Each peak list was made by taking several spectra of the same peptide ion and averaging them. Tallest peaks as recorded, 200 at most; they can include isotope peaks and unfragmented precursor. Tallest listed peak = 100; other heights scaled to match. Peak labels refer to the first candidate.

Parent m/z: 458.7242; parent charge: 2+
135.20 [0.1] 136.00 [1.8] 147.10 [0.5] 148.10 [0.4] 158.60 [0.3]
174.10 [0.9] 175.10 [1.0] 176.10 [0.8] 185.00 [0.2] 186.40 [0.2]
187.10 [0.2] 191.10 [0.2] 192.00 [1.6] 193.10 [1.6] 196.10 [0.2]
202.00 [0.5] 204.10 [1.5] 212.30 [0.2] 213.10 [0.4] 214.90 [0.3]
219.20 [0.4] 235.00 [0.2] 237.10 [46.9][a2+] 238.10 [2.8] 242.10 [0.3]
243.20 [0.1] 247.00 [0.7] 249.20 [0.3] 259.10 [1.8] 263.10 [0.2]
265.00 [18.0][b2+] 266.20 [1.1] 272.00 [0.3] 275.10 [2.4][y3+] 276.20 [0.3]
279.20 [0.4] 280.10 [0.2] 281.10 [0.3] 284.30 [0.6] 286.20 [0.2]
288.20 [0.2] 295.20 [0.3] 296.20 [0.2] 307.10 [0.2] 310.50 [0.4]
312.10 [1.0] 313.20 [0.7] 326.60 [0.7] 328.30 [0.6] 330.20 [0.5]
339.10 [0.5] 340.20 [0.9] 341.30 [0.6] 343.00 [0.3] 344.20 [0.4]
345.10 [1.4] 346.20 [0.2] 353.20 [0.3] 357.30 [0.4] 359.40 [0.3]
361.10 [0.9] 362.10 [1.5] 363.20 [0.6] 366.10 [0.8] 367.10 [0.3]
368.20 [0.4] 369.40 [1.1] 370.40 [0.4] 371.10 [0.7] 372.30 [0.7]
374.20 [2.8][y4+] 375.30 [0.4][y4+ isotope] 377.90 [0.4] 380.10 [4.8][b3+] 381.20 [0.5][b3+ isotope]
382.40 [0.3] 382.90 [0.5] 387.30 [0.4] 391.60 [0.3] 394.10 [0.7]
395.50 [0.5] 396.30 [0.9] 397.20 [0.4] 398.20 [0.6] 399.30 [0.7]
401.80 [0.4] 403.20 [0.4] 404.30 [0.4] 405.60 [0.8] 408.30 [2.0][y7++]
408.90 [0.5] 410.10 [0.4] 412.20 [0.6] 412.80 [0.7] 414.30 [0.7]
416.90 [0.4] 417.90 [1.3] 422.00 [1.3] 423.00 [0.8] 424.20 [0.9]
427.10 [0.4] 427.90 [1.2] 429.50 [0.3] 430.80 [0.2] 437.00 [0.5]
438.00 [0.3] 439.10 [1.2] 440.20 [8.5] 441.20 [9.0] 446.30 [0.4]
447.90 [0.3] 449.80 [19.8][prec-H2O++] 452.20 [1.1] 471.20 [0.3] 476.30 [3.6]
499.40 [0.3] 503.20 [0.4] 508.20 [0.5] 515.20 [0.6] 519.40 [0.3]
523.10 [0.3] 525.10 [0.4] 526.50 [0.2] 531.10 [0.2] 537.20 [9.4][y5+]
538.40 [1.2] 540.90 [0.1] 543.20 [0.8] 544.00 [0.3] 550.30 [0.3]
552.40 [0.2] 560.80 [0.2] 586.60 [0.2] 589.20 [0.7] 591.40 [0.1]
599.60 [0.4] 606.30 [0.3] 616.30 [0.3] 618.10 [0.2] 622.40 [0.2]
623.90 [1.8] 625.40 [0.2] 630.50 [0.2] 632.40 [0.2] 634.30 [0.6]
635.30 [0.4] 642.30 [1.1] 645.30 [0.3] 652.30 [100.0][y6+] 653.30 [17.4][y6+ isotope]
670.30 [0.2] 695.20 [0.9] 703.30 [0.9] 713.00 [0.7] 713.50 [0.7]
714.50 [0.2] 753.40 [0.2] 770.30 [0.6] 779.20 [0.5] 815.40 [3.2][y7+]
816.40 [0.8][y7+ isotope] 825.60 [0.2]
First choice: TYDYVAGK, probability 99%
Modifications: none | Elemental formula: C42H61N9O14 | Calculated mass: 915.4338 Da | Intensity explained: 69% | Bond coverage: 5 of 7 | Protein match: rRNA biogenesis protein rrp5 (rrp5, O74835) | Location: 860-867 | Order not fixed by the main ion series: A6-K8

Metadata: The sample under study is from Schizosaccharomyces pombe. Note that fragmentation was by CID. Fragments were measured at unit resolution, so match them within 0.5 m/z.